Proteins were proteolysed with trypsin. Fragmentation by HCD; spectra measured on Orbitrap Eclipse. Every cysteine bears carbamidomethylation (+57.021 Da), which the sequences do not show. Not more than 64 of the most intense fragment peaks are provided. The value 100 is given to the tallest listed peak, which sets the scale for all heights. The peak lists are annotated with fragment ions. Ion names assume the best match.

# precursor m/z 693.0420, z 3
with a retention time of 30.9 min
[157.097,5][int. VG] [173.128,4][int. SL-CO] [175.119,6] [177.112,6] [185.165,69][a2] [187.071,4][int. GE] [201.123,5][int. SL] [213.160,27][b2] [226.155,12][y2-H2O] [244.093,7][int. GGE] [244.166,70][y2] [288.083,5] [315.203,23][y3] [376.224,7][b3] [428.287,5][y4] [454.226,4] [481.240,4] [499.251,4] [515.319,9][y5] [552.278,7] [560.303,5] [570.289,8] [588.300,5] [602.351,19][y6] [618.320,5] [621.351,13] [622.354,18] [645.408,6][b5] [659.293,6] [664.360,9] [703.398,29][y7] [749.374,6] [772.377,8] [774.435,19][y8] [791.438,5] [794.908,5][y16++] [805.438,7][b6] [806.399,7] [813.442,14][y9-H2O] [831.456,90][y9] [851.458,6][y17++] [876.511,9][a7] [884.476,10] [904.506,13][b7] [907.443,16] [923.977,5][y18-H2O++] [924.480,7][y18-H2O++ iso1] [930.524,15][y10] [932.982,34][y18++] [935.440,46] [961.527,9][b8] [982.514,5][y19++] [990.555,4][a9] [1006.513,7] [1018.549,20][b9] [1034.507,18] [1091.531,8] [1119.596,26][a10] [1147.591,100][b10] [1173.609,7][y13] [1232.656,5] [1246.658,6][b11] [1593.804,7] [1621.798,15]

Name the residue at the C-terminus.
K, lysine.

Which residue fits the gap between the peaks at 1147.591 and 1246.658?
The separation is 99.067, consistent with valine (V) at residue mass 99.068.

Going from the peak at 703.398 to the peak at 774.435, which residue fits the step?
The spacing of 71.037 matches alanine (A), whose residue mass is 71.037.

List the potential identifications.
LVYLRCVGGEVGATSSLAPK
Probability: 99%

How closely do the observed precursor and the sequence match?
The theoretical m/z is 693.0419, which gives an error of +0.2 ppm.